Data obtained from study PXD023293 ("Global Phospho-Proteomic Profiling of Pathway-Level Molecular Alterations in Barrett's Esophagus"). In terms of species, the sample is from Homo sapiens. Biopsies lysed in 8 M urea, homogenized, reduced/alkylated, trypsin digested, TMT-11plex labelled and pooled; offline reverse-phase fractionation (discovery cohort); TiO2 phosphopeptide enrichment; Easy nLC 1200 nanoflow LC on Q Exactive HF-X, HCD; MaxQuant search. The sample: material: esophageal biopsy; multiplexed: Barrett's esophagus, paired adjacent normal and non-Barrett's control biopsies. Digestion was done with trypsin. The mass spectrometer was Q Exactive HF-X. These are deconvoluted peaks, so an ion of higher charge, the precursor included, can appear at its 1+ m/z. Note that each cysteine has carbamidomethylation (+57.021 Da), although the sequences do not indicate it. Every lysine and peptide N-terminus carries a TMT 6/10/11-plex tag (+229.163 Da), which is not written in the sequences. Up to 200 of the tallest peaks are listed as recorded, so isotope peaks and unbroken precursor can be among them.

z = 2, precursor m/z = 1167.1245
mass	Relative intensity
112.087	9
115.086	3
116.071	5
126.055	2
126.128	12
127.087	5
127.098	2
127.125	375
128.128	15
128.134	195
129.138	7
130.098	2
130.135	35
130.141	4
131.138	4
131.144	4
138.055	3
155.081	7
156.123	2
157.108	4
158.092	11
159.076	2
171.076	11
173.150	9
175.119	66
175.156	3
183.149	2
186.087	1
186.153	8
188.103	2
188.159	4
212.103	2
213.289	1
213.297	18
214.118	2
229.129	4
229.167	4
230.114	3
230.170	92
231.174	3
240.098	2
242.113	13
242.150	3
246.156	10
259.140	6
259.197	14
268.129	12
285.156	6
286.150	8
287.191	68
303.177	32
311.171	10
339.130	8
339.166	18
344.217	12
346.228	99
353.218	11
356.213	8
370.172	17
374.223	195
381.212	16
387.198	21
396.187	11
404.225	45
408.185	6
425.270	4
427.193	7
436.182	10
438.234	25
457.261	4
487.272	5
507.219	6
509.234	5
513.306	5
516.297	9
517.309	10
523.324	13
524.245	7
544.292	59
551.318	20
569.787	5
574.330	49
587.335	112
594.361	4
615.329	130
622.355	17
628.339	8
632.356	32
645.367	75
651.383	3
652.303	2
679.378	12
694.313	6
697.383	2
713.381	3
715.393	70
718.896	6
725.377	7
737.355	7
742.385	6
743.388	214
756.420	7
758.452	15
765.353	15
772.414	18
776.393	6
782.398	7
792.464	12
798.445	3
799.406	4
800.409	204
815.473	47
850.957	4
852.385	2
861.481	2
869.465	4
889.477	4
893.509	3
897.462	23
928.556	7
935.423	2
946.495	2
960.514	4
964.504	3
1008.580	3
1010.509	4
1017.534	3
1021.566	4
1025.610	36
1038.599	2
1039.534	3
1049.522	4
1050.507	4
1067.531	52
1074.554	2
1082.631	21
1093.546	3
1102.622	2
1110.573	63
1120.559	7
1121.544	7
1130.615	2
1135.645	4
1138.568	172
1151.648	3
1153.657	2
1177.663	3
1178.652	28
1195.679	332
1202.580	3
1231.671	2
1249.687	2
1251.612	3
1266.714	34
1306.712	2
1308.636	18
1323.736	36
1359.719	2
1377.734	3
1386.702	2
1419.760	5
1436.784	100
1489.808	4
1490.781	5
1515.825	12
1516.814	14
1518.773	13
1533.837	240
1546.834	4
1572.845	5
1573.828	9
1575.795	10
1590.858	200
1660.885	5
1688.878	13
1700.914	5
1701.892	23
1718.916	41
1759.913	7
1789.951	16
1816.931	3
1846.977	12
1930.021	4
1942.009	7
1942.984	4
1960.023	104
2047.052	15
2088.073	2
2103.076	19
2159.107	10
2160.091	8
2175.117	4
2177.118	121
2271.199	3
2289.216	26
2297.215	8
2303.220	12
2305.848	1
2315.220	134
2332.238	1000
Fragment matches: 112.087 (immonium R-NH3), 126.128 (reporter ion), 127.087 (internal GP-CO), 127.125 (reporter ion), 128.128 (reporter ion), 128.134 (reporter ion), 129.138 (reporter ion), 130.135 (reporter ion), 130.141 (reporter ion), 131.138 (reporter ion), 131.144 (reporter ion), 155.081 (internal GP), 157.108 (y1-H2O), 158.092 (y1-NH3), 159.076 (internal TG), 171.076 (internal P(ox)G), 175.119 (y1), 186.087 (internal QG), 212.103 (internal TGA-H2O), 229.129 (y2-NH3), 230.114 (internal TGA), 230.170 (intact tag), 231.174 (intact tag iso1), 242.113 (internal P(ox)GA), 242.150 (internal GIA), 246.156 (y2), 259.197 (a1), 268.129 (internal GPP(ox)), 286.150 (y3-NH3), 287.191 (b1), 303.177 (y3), 339.166 (internal PP(ox)GA), 346.228 (a2), 356.213 (b2-H2O), 370.172 (internal P(ox)GAQ), 374.223 (b2), 381.212 (internal P(ox)GPL), 387.198 (y4-NH3), 396.187 (internal QGPP(ox)), 404.225 (y4), 427.193 (internal P(ox)GAQG), 438.234 (internal P(ox)GPLG), 487.272 (b3), 509.234 (internal PP(ox)GAP(ox)G), 516.297 (a4), 517.309 (y5), 524.245 (internal P(ox)GAQGP), 544.292 (b4), 551.318 (internal P(ox)GPLGI), 574.330 (y6), 587.335 (a5), 615.329 (b5), 628.339 (y7-NH3), 645.367 (y7), 715.393 (a6), 718.896 (y16²⁺), 725.377 (b6-H2O), 743.388 (b6), 758.452 (y8), 772.414 (a7), 782.398 (b7-H2O), 798.445 (y9-NH3), 800.409 (b7), 815.473 (y9), 850.957 (y19-H2O²⁺), 869.465 (a8), 897.462 (b8), 928.556 (y10), 1008.580 (y11-NH3), 1010.509 (b9), 1025.610 (y11), 1039.534 (a10), 1049.522 (b10-H2O), 1050.507 (b10-NH3), 1067.531 (b10), 1082.631 (y12), 1110.573 (a11), 1120.559 (b11-H2O), 1121.544 (b11-NH3), 1138.568 (b11), 1177.663 (y13-H2O), 1178.652 (y13-NH3), 1195.679 (y13), 1249.687 (y14-NH3), 1251.612 (b12), 1266.714 (y14), 1306.712 (y15-NH3), 1308.636 (b13), 1323.736 (y15), 1419.760 (y16-NH3), 1436.784 (y16), 1490.781 (a15), 1515.825 (y17-H2O), 1516.814 (y17-NH3), 1518.773 (b15), 1533.837 (y17), 1572.845 (y18-H2O), 1573.828 (y18-NH3), 1575.795 (b16), 1590.858 (y18), 1660.885 (a17), 1688.878 (b17), 1700.914 (y19-H2O), 1701.892 (y19-NH3), 1718.916 (y19), 1759.913 (b18), 1789.951 (y20), 1816.931 (b19), 1846.977 (y21), 1930.021 (b20), 1942.009 (y22-H2O), 1942.984 (y22-NH3), 1960.023 (y22), 2047.052 (y23), 2088.073 (b22)
Candidates, best first:
  GSP(ox)GAQGPP(ox)GAP(ox)GPLGIAGITGAR [probable]
Modifications: oxidation on P3, oxidation on P9 and oxidation on P12; Chemical formula: C97[13C]4H166N29[15N]O33; Theoretical neutral mass: 2332.2338 Da; Mass error: +0.3 ppm; Share of listed intensity explained: 71%; Backbone bonds with an ion: 23 of 23; From protein: Collagen alpha-1(III) chain (COL3A1, P02461); Location: 933-956; Species: Homo sapiens; Measured neutral mass: 2332.234 Da